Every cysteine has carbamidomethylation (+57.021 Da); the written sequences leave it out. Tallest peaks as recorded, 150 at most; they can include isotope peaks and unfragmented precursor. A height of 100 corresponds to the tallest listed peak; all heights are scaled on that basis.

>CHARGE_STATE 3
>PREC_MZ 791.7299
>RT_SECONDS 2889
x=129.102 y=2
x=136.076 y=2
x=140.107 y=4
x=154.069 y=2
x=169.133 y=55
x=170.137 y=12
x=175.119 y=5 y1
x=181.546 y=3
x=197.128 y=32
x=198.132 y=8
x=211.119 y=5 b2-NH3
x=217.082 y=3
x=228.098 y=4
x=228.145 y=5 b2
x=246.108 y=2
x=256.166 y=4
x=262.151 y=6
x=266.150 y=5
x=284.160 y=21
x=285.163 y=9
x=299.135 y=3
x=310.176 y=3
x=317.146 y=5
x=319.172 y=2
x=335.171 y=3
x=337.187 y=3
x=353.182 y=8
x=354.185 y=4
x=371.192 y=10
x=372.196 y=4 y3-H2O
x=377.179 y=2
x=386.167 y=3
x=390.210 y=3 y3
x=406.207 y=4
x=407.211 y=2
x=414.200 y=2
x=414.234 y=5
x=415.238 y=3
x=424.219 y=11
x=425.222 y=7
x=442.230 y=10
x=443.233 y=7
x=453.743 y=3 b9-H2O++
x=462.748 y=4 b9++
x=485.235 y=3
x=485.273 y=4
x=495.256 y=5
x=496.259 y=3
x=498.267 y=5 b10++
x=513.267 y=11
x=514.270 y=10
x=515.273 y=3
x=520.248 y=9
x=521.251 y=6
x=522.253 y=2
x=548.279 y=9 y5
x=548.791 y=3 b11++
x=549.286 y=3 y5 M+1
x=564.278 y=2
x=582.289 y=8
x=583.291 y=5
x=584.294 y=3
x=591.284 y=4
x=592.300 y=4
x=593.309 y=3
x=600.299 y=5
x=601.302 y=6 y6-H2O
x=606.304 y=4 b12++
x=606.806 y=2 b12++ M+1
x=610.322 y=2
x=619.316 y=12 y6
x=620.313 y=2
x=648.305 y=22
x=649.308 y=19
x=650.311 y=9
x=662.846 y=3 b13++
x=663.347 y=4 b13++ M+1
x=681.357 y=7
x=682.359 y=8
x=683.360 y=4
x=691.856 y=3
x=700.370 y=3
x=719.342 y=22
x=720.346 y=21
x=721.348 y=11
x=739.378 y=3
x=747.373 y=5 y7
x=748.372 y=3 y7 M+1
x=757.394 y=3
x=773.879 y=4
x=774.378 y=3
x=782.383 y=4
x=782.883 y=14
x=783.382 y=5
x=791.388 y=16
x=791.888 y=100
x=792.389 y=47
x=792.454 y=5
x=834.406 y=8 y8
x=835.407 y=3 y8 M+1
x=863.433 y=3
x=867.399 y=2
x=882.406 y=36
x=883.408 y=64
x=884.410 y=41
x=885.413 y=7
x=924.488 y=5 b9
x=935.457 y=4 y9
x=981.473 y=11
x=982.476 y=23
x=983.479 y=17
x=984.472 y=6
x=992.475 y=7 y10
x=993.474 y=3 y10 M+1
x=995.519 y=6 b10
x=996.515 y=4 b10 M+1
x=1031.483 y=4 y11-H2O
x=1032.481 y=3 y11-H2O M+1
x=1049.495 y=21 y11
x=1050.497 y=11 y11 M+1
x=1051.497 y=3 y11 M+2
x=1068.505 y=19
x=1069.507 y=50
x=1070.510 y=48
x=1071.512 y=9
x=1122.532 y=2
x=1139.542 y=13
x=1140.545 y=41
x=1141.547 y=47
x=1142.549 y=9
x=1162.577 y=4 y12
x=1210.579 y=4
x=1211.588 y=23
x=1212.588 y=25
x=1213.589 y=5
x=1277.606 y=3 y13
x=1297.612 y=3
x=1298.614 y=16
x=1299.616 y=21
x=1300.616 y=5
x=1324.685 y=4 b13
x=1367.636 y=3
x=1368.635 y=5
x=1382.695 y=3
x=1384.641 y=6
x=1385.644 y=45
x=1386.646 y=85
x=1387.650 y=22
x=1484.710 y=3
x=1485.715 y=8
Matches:
1. ARPPSGSSK(prop)ATDLGGTSQAGTSQR [0.80]
Measured neutral mass: 2372.168 Da

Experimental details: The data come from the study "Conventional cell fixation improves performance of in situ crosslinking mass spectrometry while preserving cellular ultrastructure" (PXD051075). Species listed for the study: Escherichia coli and Homo sapiens. Live, formaldehyde-fixed or fixed+permeabilized A549 cells labeled with 1 mM NHS ester for 30 min, Tris-quenched, formaldehyde reversed by boiling, SP3 cleanup, trypsin digest, C18 ZipTip; nanoLC C18 50 cm, Orbitrap Eclipse DDA stepped HCD. The proteins were cleaved with trypsin. Acquisition: HCD on Orbitrap Eclipse.